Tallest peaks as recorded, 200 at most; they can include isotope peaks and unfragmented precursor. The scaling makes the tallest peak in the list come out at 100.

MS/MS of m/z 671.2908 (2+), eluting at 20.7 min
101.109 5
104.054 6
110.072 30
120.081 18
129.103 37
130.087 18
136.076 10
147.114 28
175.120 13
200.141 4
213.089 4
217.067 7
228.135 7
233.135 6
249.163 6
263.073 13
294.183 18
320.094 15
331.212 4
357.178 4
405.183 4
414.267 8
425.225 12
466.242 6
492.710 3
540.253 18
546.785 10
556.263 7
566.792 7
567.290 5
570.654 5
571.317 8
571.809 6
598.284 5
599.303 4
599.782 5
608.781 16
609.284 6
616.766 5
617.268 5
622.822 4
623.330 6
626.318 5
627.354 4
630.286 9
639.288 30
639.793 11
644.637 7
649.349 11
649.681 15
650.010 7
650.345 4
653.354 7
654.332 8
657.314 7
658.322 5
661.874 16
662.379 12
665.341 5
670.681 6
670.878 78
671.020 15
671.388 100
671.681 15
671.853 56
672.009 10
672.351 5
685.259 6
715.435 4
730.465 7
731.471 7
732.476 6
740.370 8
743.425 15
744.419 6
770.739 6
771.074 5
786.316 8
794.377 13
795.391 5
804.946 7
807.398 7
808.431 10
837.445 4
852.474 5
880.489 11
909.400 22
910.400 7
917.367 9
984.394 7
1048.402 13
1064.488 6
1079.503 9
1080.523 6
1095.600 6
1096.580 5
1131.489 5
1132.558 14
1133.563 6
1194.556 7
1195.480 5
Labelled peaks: 147.114 (y1 +K) | 294.183 (y2 +F) | 425.225 (y3 +M) | 556.263 (y4 +M) | 657.314 (y5 +T) | 794.377 (y6 +H) | 909.400 (y7 +D) | 1079.503 (y9 +GL) | 540.253 (y9++) | 1194.556 (y10 +D) | 263.073 (b2 +M[Oxidation]D) | 320.094 (b3 +G) | 685.259 (b6 +LDH) | 786.316 (b7 +T) | 917.367 (b8 +M) | 1048.402 (b9 +M) | 1195.480 (b10 +F) | 129.103 (y1-H2O) | 130.087 (y1-NH3) | 639.288 (y5-H2O) | 984.394 (b9-CH4SO) | 101.109 (imm(K)) | 104.054 (imm(M)) | 110.072 (imm(H)) | 120.081 (imm(F)) | 658.322 (y5 M+1) | 910.400 (y7 M+1)
Proposed peptide: M[Oxidation]DGLDHTMMFK, probability 0.99
Modified residues: oxidation on M1
Chemical formula: C56H88N14O18S3
Precursor error: +8.0 ppm
Intensity explained: 33%
Bonds covered: 10 of 10
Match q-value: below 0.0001
Protein: UPF0297 protein DEACI_1494 (DEACI_1494, A0A8S0WG36)
Organism: Acididesulfobacillus acetoxydans
Order not shown by the fragments: none
Likely co-fragmented peptide: GRVPVYAHPDLFAGHYGR/3 at m/z 671.35, with 175.120 (y1) | 743.425 (b7) | 807.398 (y7) | 880.489 (b8) | 1132.558 (y10)

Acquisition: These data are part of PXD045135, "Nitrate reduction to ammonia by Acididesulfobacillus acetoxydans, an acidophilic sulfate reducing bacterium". The sample comes from Acididesulfobacillus acetoxydans. The sample: strain: DSM 29876; material: cells; medium: anoxic basal medium with glycerol and yeast extract; time: mid-exponential phase; treatment: sulfate as electron acceptor (20 mM sulfate). Digest: trypsin. The mass spectrometer used was Orbitrap Exploris 480, with HCD as the fragmentation method.